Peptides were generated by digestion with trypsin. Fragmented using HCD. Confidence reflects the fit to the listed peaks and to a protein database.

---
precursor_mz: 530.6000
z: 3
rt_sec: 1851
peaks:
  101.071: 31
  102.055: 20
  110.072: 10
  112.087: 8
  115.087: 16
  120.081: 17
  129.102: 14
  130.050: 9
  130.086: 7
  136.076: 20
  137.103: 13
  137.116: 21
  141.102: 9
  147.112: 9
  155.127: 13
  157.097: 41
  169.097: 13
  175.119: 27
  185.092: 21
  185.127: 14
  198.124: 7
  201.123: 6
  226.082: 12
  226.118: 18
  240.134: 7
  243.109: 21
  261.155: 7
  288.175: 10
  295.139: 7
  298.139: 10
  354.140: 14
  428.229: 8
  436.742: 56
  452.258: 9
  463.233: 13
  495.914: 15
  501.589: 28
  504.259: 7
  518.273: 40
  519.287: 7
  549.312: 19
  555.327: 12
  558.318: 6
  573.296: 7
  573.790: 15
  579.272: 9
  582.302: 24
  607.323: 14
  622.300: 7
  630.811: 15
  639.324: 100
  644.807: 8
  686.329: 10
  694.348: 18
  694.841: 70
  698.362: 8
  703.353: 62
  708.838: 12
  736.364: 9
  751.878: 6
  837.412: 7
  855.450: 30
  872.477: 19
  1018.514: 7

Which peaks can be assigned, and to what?
m/z 175.119: y1
m/z 288.175: y4 2+
m/z 872.477: y7
m/z 436.742: y7 2+
m/z 518.273: y8 2+
m/z 582.302: y9 2+
m/z 639.324: y10 2+
m/z 703.353: y11 2+
m/z 751.878: y12 2+
m/z 501.589: y12 3+
m/z 185.092: b2
m/z 558.318: y4-NH3
m/z 855.450: y7-NH3
m/z 428.229: y7-NH3 2+
m/z 1018.514: y8-NH3
m/z 573.296: y9-H2O 2+
m/z 573.790: y9-NH3 2+
m/z 630.811: y10-NH3 2+
m/z 694.348: y11-H2O 2+
m/z 694.841: y11-NH3 2+
m/z 295.139: b3-H2O
m/z 157.097: a2
m/z 141.102: PA-CO internal
m/z 169.097: PA internal
m/z 198.124: PQ-CO internal
m/z 226.118: PQ internal
m/z 243.109: QN internal
m/z 298.139: PAE internal
m/z 698.362: PAELMR internal
m/z 101.071: Imm-Q
m/z 102.055: Imm-E
m/z 112.087: Imm-R-NH3
m/z 136.076: Imm-Y

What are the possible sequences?
SPQNQYPAELMRR
Estimated confidence: high, 99%
Next best: none